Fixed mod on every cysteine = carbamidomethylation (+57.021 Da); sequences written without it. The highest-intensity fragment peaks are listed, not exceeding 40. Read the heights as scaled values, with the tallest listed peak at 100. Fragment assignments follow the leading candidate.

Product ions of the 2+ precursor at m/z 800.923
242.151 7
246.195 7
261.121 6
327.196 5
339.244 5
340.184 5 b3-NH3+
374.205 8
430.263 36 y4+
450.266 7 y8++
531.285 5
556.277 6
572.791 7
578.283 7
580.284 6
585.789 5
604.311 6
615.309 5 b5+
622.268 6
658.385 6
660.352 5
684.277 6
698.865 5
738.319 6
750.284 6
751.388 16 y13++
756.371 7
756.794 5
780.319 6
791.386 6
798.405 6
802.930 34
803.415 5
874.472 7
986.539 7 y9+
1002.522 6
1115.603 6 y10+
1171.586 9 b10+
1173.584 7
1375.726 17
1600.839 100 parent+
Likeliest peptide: VKEEESLENIPSVK
Match confidence: 0.90
Explained intensity: 46%
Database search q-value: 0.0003
Protein match: Rab3 GTPase-activating protein catalytic subunit (Rab3gap1, Q80UJ7)
Location: 792-805
Precursor neutral mass: 1599.831 Da
Stretches of unproven order: K2-E4, L7-I10, P11-K14

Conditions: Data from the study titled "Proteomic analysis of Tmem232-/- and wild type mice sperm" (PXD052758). This one is from Mus musculus. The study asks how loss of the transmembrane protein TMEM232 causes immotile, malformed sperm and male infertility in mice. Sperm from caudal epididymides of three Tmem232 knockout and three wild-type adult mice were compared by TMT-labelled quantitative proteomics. Sample details: material: sperm from caudal epididymis; time: 8 weeks old; multiplexed genotypes: Tmem232 knockout and wild type. For digestion, trypsin was used. For these measurements the instrument was timsTOF Pro. Fragment peaks have been charge-reduced to 1+ wherever their charge could be determined.